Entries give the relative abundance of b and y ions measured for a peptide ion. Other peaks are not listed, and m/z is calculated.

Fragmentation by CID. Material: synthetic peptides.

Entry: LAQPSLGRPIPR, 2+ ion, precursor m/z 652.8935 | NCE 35
```
185.13,2.7 [b2];
272.17,26.7 [y2];
313.19,14.2 [b3];
348.22,3.4 [y6^2+];
385.26,4.8 [y3];
404.76,7.3 [y7^2+];
410.24,7.7 [b4];
412.24,5.7 [b8^2+];
448.28,4.2 [y8^2+];
482.31,85.4 [y4];
496.80,100.0 [y9^2+];
497.27,100.0 [b5];
517.31,7.3 [b10^2+];
560.83,29.6 [y10^2+];
596.35,26.0 [y11^2+];
610.36,17.5 [b6];
638.41,17.7 [y5];
667.38,3.3 [b7];
695.43,10.1 [y6];
808.52,5.9 [y7];
823.48,56.0 [b8];
895.55,7.8 [y8];
920.53,6.1 [b9];
992.60,38.8 [y9];
1033.62,31.6 [b10];
1120.66,2.6 [y10];
1130.67,19.8 [b11];
1191.70,1.0 [y11]
```

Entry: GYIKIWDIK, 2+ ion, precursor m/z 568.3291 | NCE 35
```
221.09,2.9 [b2];
260.20,52.3 [y2];
281.16,0.1 [y4^2+];
334.18,3.4 [b3];
375.22,2.4 [y3];
401.74,1.0 [y6^2+];
438.73,0.1 [b7^2+];
458.29,7.6 [y7^2+];
462.27,1.9 [b4];
539.82,1.6 [y8^2+];
561.30,7.3 [y4];
575.36,5.3 [b5];
674.39,14.4 [y5];
761.43,3.9 [b6];
802.48,13.8 [y6];
876.46,100.0 [b7];
915.57,4.1 [y7];
989.55,6.8 [b8]
```

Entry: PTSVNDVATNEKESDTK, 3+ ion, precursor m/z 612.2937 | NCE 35
```
182.10,0.1 [y3^2+];
199.11,3.7 [b2];
248.16,21.5 [y2];
286.14,1.1 [b3];
290.13,0.1 [y5^2+];
354.18,0.8 [y6^2+];
363.19,0.4 [y3];
385.21,1.7 [b4];
418.70,0.4 [y7^2+];
450.22,3.1 [y4];
475.72,1.1 [y8^2+];
499.25,1.4 [b5];
526.25,4.4 [y9^2+];
561.77,6.0 [y10^2+];
579.26,4.1 [y5];
668.82,2.5 [y12^2+];
693.33,2.7 [b13^2+];
707.36,2.2 [y6];
713.35,2.6 [b7];
725.84,17.3 [y13^2+];
736.85,0.9 [b14^2+];
775.37,9.7 [y14^2+];
784.38,1.8 [b8];
794.36,100.0 [b15^2+];
818.89,84.4 [y15^2+];
836.40,2.7 [y7];
844.88,0.6 [b16^2+];
869.41,34.8 [y16^2+];
885.43,0.3 [b9];
950.44,2.2 [y8];
999.47,0.3 [b10];
1051.49,2.4 [y9];
1122.53,2.6 [y10];
1128.52,1.2 [b11];
1221.60,0.7 [y11];
1256.61,0.1 [b12];
1336.62,0.2 [y12];
1450.67,0.1 [y13];
1472.69,0.1 [b14]
```

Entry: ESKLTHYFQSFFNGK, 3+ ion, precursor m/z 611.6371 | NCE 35
```
204.13,8.3 [y2];
217.08,1.4 [b2];
233.13,0.8 [y4^2+];
280.16,0.2 [b5^2+];
318.18,10.7 [y3];
348.69,4.4 [b6^2+];
350.18,2.1 [y6^2+];
414.21,6.2 [y7^2+];
430.22,10.8 [b7^2+];
458.26,3.2 [b4];
465.25,29.2 [y4];
487.74,16.6 [y8^2+];
503.75,17.3 [b8^2+];
559.31,60.1 [b5];
567.78,16.7 [b9^2+];
569.27,52.9 [y9^2+];
612.31,9.8 [y5];
637.80,25.4 [y10^2+];
684.83,3.9 [b11^2+];
688.33,42.1 [y11^2+];
696.37,16.7 [b6];
699.35,100.0 [y6];
744.87,40.0 [y12^2+];
758.37,2.8 [b12^2+];
808.91,8.0 [y13^2+];
827.40,71.2 [y7];
843.90,16.1 [b14^2+];
859.43,5.1 [b7];
974.47,59.4 [y8];
1006.50,2.8 [b8];
1134.56,0.3 [b9];
1137.54,15.4 [y9];
1274.60,0.1 [y10];
1488.73,0.3 [y12]
```

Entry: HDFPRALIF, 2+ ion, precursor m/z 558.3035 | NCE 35
```
166.09,8.6 [y1];
249.11,1.7 [b4^2+];
253.09,37.5 [b2];
279.17,5.1 [y2];
310.20,0.6 [y5^2+];
327.16,3.0 [b5^2+];
362.68,3.5 [b6^2+];
392.25,4.3 [y3];
400.16,9.4 [b3];
419.22,33.7 [b7^2+];
432.26,2.5 [y7^2+];
463.29,0.9 [y4];
475.76,100.0 [b8^2+];
489.77,1.7 [y8^2+];
497.21,2.6 [b4];
619.39,2.1 [y5];
653.32,3.6 [b5];
716.45,35.0 [y6];
724.35,13.1 [b6];
837.44,14.9 [b7];
863.51,63.8 [y7];
950.52,20.6 [b8];
978.54,28.7 [y8]
```

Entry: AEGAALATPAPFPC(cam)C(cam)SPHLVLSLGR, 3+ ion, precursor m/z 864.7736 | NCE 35
```
258.11,2.1 [b3];
273.17,0.2 [y5^2+];
329.15,4.3 [b4];
345.22,1.5 [y3];
379.25,3.0 [y7^2+];
400.18,11.3 [b5];
432.26,5.3 [y4];
447.78,2.1 [y8^2+];
496.31,10.4 [y9^2+];
513.27,39.0 [b6];
545.34,9.3 [y5];
584.30,46.1 [b7];
619.84,1.8 [y11^2+];
644.41,6.2 [y6];
685.35,89.0 [b8];
699.85,3.8 [y12^2+];
748.38,97.1 [y13^2+];
757.49,4.1 [y7];
782.40,3.7 [b9];
821.91,9.1 [y14^2+];
853.44,29.3 [b10];
894.55,2.0 [y8];
918.41,1.6 [b18^2+];
950.49,3.3 [b11];
974.96,1.7 [b19^2+];
991.60,7.4 [y9];
1024.49,0.3 [b20^2+];
1078.64,4.4 [y10];
1081.03,6.2 [b21^2+];
1097.56,100.0 [b12];
1124.55,3.6 [b22^2+];
1168.11,1.1 [y22^2+];
1194.62,0.5 [b13];
1196.62,5.1 [y23^2+];
1209.60,1.9 [b24^2+];
1238.67,5.1 [y11];
1354.65,0.9 [b14];
1398.70,2.6 [y12];
1495.75,11.9 [y13];
1514.68,0.6 [b15];
1642.82,0.4 [y14];
1739.87,1.7 [y15];
1810.91,0.5 [y16];
1835.82,0.3 [b18]
```

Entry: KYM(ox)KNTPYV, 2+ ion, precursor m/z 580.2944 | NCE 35
```
281.15,17.8 [y2];
292.17,5.1 [b2];
341.17,1.4 [b5^2+];
378.20,73.2 [y3];
391.70,4.3 [b6^2+];
439.20,14.7 [b3];
440.22,10.7 [b7^2+];
479.25,23.9 [y4];
516.25,52.2 [y8^2+];
521.75,100.0 [b8^2+];
567.30,13.8 [b4];
593.29,1.1 [y5];
681.34,8.2 [b5];
721.39,20.4 [y6];
782.39,67.3 [b6];
868.42,32.2 [y7];
879.44,4.0 [b7];
1031.49,76.4 [y8];
1042.50,0.5 [b8]
```

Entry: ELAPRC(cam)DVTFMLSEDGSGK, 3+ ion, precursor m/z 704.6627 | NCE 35
```
204.13,1.5 [y2];
243.13,9.4 [b2];
284.17,1.9 [b5^2+];
291.17,7.7 [y3];
314.17,2.9 [b3];
340.15,1.5 [y7^2+];
348.19,10.2 [y4];
364.18,1.7 [b6^2+];
411.22,1.6 [b4];
462.21,9.1 [y9^2+];
463.21,25.4 [y5];
471.23,61.0 [b8^2+];
521.75,12.2 [b9^2+];
535.74,14.4 [y10^2+];
567.32,5.2 [b5];
586.27,36.3 [y11^2+];
592.26,56.1 [y6];
595.29,46.4 [b10^2+];
635.80,5.2 [y12^2+];
660.81,36.9 [b11^2+];
679.29,100.0 [y7];
693.32,58.3 [y13^2+];
717.35,29.3 [b12^2+];
727.36,2.4 [b6];
760.87,38.1 [b13^2+];
773.33,1.5 [y14^2+];
792.37,62.9 [y8];
825.39,13.3 [b14^2+];
842.38,3.7 [b7];
851.38,1.5 [y15^2+];
882.90,9.9 [b15^2+];
899.91,7.9 [y16^2+];
911.41,34.6 [b16^2+];
923.41,34.4 [y9];
935.43,19.2 [y17^2+];
941.45,62.6 [b8];
954.93,12.8 [b17^2+];
983.44,2.7 [b18^2+];
991.97,2.1 [y18^2+];
1042.50,7.6 [b9];
1070.48,10.3 [y10];
1171.53,15.1 [y11];
1189.57,3.4 [b10];
1320.61,2.5 [b11]
```